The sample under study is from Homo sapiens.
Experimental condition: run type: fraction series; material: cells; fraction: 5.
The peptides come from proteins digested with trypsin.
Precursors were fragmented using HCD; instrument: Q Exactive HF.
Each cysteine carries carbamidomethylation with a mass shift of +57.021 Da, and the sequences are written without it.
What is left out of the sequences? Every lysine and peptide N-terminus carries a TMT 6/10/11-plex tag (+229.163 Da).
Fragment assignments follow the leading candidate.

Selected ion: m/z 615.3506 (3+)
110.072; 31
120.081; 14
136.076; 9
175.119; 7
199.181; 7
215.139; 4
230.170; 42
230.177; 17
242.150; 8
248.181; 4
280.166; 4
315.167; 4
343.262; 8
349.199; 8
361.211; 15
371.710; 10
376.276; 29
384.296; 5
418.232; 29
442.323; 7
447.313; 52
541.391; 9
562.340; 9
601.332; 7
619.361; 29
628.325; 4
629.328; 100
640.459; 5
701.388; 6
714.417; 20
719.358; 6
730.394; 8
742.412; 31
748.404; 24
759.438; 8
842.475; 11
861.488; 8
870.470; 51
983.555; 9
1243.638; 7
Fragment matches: 230.170 intact tag; 242.150 int LQ; 361.211 b1; 376.276 y1; 418.232 b2; 447.313 y2; 562.340 y3; 601.332 a4; 619.361 y4; 629.328 b4; 714.417 a5; 730.394 y5-18; 742.412 b5; 748.404 y5; 842.475 a6; 861.488 y6; 870.470 b6; 983.555 b7
Proposed sequence: MGPNLQLIEGDAK [firm, 99%]
PTMs: only the fixed ones
Molecular formula: C75[13C]8H140N18[15N]2O24S
Calculated monoisotopic mass: 1843.0279 Da
Mass error: +1.1 ppm
Share of listed intensity explained: 72%
Precursor neutral mass: 1843.030 Da